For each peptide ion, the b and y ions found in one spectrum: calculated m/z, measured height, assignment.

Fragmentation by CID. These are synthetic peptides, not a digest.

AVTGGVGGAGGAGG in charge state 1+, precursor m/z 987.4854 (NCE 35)
389.178=1 [y6] | 446.199=6 [y7]
485.272=6 [b6] | 503.221=33 [y8]
542.293=2 [b7] | 599.315=5 [b8]
602.289=7 [y9] | 659.311=9 [y10]
670.352=26 [b9] | 716.332=28 [y11]
727.373=14 [b10] | 784.395=19 [b11]
817.380=52 [y12] | 855.432=100 [b12]
912.453=36 [b13]

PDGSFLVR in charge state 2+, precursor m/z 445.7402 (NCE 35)
175.119=15 [y1] | 213.087=32 [b2]
270.108=9 [b3] | 274.187=15 [y2]
311.190=6 [y5++] | 357.140=9 [b4]
387.271=23 [y3] | 397.214=2 [y7++]
504.209=9 [b5] | 534.340=34 [y4]
617.293=8 [b6] | 621.372=11 [y5]
678.393=100 [y6] | 716.361=6 [b7]
793.420=62 [y7]

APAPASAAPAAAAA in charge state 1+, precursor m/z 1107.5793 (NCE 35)
337.187=4 [b4] | 408.224=4 [b5]
471.256=2 [y6] | 495.256=7 [b6]
542.293=31 [y7] | 566.293=21 [b7]
613.330=6 [y8] | 637.330=18 [b8]
700.362=2 [y9] | 734.383=12 [b9]
771.400=2 [y10] | 805.420=30 [b10]
868.452=46 [y11] | 876.457=50 [b11]
939.489=30 [y12] | 947.495=74 [b12]
1018.532=100 [b13] | 1036.542=5 [y13]